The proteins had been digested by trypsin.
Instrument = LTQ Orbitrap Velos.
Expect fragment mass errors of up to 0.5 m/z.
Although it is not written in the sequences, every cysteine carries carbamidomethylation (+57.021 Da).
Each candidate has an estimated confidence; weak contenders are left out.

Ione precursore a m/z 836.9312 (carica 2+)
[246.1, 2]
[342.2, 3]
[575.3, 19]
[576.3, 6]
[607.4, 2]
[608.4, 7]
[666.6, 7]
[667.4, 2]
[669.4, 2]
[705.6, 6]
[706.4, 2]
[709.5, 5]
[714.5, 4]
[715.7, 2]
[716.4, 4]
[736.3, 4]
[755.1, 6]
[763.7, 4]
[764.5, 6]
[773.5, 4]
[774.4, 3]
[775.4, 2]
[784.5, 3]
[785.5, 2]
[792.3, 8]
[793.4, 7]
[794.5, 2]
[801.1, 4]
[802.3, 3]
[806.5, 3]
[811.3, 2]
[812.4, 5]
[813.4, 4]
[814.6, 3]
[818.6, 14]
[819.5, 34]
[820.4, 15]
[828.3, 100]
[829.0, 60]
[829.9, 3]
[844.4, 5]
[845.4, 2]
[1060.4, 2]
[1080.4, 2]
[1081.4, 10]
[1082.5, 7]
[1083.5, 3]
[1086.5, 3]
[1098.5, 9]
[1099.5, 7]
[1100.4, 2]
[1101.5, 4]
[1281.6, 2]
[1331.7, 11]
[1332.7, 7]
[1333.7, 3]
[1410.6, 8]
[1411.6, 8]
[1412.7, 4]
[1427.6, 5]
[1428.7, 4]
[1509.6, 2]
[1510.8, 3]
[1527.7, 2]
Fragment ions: y(2) +VK at 246.1, y(5) +TVE at 575.3, y(8) +PGD at 844.4, y(12) at 1331.7, b(3) +QNV at 342.2, b(10) at 1098.5, b(13) +TVE at 1427.6, y(14)-NH3 at 1527.7, b(7)-NH3 at 812.4, b(10)-H2O at 1080.4, b(10)-NH3 at 1081.4, b(12)-NH3 at 1281.6, b(13)-NH3 at 1410.6, b(14)-NH3 at 1509.6, precursor-H2O++ at 828.3, y(5) iso1 at 576.3, y(8) iso1 at 845.4, b(10)-NH3 iso1 at 1082.5, b(10) iso1 at 1099.5, y(12) iso1 at 1332.7, b(13)-NH3 iso1 at 1411.6, b(13) iso1 at 1428.7, b(14)-NH3 iso1 at 1510.8
Call: QNVPSFRPGDTVEVK
Confidence: 0.90
Other candidates: none in contention
Mods: none
Calculated monoisotopic mass: 1671.8580 Da
Precursor error: -6.1 ppm
Matched intensity: 47%
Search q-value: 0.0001
Order not shown by the fragments: Q1-V3, P4-R7, P8-D10, T11-E13, V14-K15